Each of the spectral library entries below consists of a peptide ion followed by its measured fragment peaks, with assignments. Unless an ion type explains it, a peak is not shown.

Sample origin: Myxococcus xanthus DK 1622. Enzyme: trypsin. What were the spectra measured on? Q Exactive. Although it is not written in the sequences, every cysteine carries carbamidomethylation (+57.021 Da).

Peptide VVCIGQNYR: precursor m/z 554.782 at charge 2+
84.045 = 16 = immonium Q-NH3
86.097 = 27 = immonium L/I
101.071 = 3 = immonium Q
112.087 = 2 = immonium R-NH3
133.043 = 55 = immonium C(cam)
136.076 = 15 = immonium Y
157.108 = 2 = y1-H2O
158.092 = 9 = y1-NH3
171.149 = 100 = a2
175.119 = 37 = y1
199.144 = 31 = b2
246.127 = 50 = int CI-CO
260.105 = 9 = int VC
274.121 = 8 = int CI
321.156 = 2 = y2-NH3
338.181 = 4 = y2
359.175 = 27 = b3
435.196 = 3 = y3-NH3
452.227 = 4 = y3
455.714 = 3 = y7++
580.282 = 11 = y4
620.277 = 8 = y5-NH3
637.305 = 99 = y5
750.389 = 49 = y6
893.394 = 4 = y7-NH3
910.419 = 80 = y7
1009.481 = 6 = y8
Estimated probability: 99%

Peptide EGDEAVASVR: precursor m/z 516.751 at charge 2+
72.082 = 42 = immonium V
84.045 = 29 = immonium E-H2O
88.040 = 25 = immonium D
102.055 = 50 = a1
112.087 = 12 = immonium R-NH3
158.092 = 12 = y1-NH3
159.077 = 12 = a2
169.061 = 26 = b2-H2O
175.120 = 62 = y1
284.088 = 34 = b3-H2O
302.098 = 11 = b3
316.112 = 11 = int DEA
361.220 = 22 = y3
413.130 = 23 = b4-H2O
415.231 = 6 = y4-NH3
432.257 = 100 = y4
484.166 = 21 = b5-H2O
531.326 = 71 = y5
602.361 = 55 = y6
731.401 = 11 = y7
846.429 = 25 = y8
903.452 = 7 = y9
Estimated probability: 99%

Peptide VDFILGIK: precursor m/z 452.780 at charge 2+
72.082 = 100 = immonium V
84.081 = 4 = immonium K-NH3
86.097 = 44 = immonium L/I
120.081 = 37 = immonium F
129.102 = 10 = y1-H2O
130.086 = 4 = y1-NH3
143.118 = 8 = int LG-CO
147.113 = 11 = y1
171.113 = 5 = int LG
187.108 = 17 = a2
215.103 = 14 = b2
233.164 = 6 = int FI-CO
235.108 = 2 = int DF-CO
260.196 = 5 = y2
261.160 = 3 = int FI
263.102 = 4 = int DF
284.197 = 3 = int ILG
317.218 = 12 = y3
362.172 = 2 = b3
376.187 = 4 = int DFI
430.302 = 15 = y4
543.387 = 6 = y5
690.455 = 13 = y6
787.478 = 1 = y7-H2O
805.482 = 14 = y7
Estimated probability: 99%

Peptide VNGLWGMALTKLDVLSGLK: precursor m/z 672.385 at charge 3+
143.118 = 13 = int GL-CO
147.113 = 23 = y1
159.092 = 61 = immonium W
171.112 = 9 = int GL
172.072 = 18 = int NG
186.124 = 14 = a2
189.068 = 8 = int GM
197.092 = 29 = b2-NH3
214.119 = 53 = b2
230.150 = 10 = int TK
244.109 = 17 = int WG
253.129 = 18 = b3-H2O
260.106 = 20 = int GMA
260.198 = 9 = y2
271.140 = 76 = b3
285.156 = 23 = int NGL
317.219 = 14 = y3
375.148 = 13 = int WGM
404.251 = 23 = y4
446.187 = 8 = int WGMA
517.331 = 15 = y5
537.337 = 8 = y10++
593.873 = 8 = y11++
616.402 = 23 = y6
629.394 = 19 = y12++
694.915 = 15 = y13++
723.423 = 69 = y14++
731.429 = 25 = y7
807.465 = 16 = y15-H2O++
807.951 = 14 = y15-NH3++
816.463 = 100 = y15++
844.515 = 38 = y8
872.999 = 11 = y16++
901.517 = 31 = y17++
958.535 = 17 = y18++
972.609 = 26 = y9
1073.657 = 52 = y10
1186.745 = 26 = y11
1257.778 = 24 = y12
1445.845 = 17 = y14
Estimated probability: 99%

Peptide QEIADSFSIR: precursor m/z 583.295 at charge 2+
84.045 = 11 = immonium E-H2O
86.097 = 100 = immonium L/I
101.071 = 9 = a1
102.055 = 3 = immonium E
120.081 = 6 = immonium F
157.134 = 5 = int IA-CO
158.093 = 3 = y1-NH3
173.128 = 2 = int SI-CO
175.119 = 21 = y1
185.129 = 4 = int IA
201.124 = 1 = int SI
230.113 = 20 = a2
240.098 = 37 = b2-H2O
241.081 = 12 = b2-NH3
258.109 = 19 = b2
271.177 = 3 = y2-NH3
288.202 = 2 = y2
300.156 = 3 = int IAD
353.182 = 8 = b3-H2O
354.166 = 16 = b3-NH3
358.209 = 4 = y3-NH3
371.193 = 4 = b3
375.234 = 8 = y3
424.220 = 3 = b4-H2O
425.202 = 3 = b4-NH3
522.302 = 9 = y4
539.247 = 6 = b5-H2O
574.290 = 35 = precursor-H2O++
609.335 = 48 = y5
626.278 = 1 = b6-H2O
706.353 = 3 = y6-H2O
724.362 = 37 = y6
777.386 = 4 = y7-H2O
795.398 = 58 = y7
908.482 = 34 = y8
1037.519 = 5 = y9
Estimated probability: 99%